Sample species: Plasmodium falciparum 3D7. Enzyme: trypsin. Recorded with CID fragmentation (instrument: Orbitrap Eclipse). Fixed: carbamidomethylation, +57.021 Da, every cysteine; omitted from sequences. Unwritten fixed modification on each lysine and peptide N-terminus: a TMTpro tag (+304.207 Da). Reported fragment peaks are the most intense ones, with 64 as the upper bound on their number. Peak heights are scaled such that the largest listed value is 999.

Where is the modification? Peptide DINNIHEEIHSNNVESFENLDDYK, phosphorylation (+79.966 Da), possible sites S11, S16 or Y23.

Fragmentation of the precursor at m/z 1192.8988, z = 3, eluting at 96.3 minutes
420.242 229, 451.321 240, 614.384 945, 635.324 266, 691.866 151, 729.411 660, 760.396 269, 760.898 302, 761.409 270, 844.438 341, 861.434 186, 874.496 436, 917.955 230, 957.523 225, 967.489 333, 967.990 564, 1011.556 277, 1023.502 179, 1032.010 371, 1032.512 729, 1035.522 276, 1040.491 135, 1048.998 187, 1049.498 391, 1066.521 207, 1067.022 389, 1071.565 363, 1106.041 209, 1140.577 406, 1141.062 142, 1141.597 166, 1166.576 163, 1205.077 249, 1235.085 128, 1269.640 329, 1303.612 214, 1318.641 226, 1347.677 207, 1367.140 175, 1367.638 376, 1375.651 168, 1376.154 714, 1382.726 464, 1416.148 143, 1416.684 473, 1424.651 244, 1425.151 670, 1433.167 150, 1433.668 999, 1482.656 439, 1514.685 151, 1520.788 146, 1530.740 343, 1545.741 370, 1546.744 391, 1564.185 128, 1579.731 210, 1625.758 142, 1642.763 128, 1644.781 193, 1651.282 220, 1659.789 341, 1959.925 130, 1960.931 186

Compatible with b13++ at 917.955, b14++ at 967.489 and b15++ at 1032.010: S16. Not compatible: S11. It is S16, and not Y23, that fits y2 at 614.384, y3 at 729.411 and y6 at 1071.565. The location is S16: DINNIHEEIHSNNVES[Phospho]FENLDDYK.

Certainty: 99%
Peak labels: 451.321 y1, 614.384 y2, 729.411 y3, 844.438 y4, 957.523 y5, 1071.565 y6, 1347.677 y8, 1514.685 y9, 420.242 b1, 761.409 b4, 874.496 b5, 1011.556 b6, 1269.640 b8, 635.324 b8++, 1382.726 b9, 691.866 b9++, 760.396 b10++, 917.955 b13++, 967.489 b14++, 1032.010 b15++, 1367.140 b20++, 1424.651 b21++, 1545.741 y10-H3PO4, 1959.925 y14-H3PO4, 1048.998 y15-H3PO4++, 1023.502 b15-NH3++, 1066.521 b16-H3PO4++, 1375.651 b21-H3PO4++, 1433.167 b22-H3PO4++, 760.898 b10++ M+1, 967.990 b14++ M+1, 1032.512 b15++ M+1, 1049.498 y15-H3PO4++ M+1, 1067.022 b16-H3PO4++ M+1, 1367.638 b20++ M+1, 1425.151 b21++ M+1, 1546.744 y10-H3PO4 M+1, 1960.931 y14-H3PO4 M+1